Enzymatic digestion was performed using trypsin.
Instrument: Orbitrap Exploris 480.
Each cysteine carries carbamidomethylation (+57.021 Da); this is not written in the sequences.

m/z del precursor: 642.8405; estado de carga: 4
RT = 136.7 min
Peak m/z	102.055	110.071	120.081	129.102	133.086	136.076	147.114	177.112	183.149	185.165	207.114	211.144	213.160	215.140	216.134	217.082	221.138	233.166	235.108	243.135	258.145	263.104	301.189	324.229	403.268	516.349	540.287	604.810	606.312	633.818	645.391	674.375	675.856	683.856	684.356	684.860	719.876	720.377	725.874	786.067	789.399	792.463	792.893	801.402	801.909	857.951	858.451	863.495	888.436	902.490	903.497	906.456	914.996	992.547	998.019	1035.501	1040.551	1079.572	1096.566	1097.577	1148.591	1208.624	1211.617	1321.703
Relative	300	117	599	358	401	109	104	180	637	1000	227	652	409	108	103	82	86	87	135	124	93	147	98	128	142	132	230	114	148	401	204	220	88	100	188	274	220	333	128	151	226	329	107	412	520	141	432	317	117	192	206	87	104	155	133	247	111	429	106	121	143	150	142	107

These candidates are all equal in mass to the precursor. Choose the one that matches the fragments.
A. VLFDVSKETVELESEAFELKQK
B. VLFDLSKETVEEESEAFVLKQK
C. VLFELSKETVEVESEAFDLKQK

Candidate A. b and y ions with a match: 17 for A, 6 for B and 7 for C.

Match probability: 0.99
Ions assigned:
m/z 102.055: Imm-E
m/z 120.081: Imm-F
m/z 129.102: y1-H2O+
m/z 147.114: y1+
m/z 185.165: a2+
m/z 213.160: b2+
m/z 258.145: y2-NH3+
m/z 403.268: y3+
m/z 516.349: y4+
m/z 540.287: y9++
m/z 604.810: y10++
m/z 645.391: y5+
m/z 725.874: y12++
m/z 786.067: y20+++
m/z 792.463: y6+
m/z 863.495: y7+
m/z 992.547: y8+
m/z 998.019: y17++
m/z 1079.572: y9+
m/z 1096.566: y19-NH3++
m/z 1208.624: y10+
m/z 1211.617: b21++
m/z 1321.703: y11+